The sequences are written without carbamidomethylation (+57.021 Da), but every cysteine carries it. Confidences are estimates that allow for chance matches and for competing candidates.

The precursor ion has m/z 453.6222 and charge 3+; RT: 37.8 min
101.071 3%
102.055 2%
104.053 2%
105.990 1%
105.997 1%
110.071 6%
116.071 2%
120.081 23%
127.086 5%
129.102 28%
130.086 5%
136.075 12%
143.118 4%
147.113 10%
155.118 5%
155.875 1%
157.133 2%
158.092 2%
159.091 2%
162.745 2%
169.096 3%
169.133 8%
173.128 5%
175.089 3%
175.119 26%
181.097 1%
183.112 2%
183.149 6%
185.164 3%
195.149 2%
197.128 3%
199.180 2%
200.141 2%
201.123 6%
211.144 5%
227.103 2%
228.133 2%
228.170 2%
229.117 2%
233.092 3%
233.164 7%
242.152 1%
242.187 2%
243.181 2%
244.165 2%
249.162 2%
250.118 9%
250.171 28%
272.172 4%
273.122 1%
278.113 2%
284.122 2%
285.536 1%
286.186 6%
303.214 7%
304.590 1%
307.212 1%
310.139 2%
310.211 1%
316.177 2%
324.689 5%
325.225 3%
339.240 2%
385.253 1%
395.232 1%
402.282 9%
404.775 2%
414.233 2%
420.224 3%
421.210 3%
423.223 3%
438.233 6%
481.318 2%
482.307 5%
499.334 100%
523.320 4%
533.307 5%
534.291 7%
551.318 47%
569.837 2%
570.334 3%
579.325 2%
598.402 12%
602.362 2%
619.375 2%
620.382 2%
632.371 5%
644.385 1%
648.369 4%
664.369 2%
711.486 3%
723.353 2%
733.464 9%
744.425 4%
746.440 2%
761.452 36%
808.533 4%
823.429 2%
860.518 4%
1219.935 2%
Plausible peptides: unassigned
Neutral mass: 1357.845 Da

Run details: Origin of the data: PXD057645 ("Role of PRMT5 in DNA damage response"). The material is from Homo sapiens. The study examines PRMT5, a symmetric arginine dimethyltransferase, and its interacting nuclear and mitochondrial proteins in human cells, and evaluates arginine methylation of these partners. Digest: trypsin. Note that the data were acquired on Orbitrap Exploris 240 with HCD fragmentation.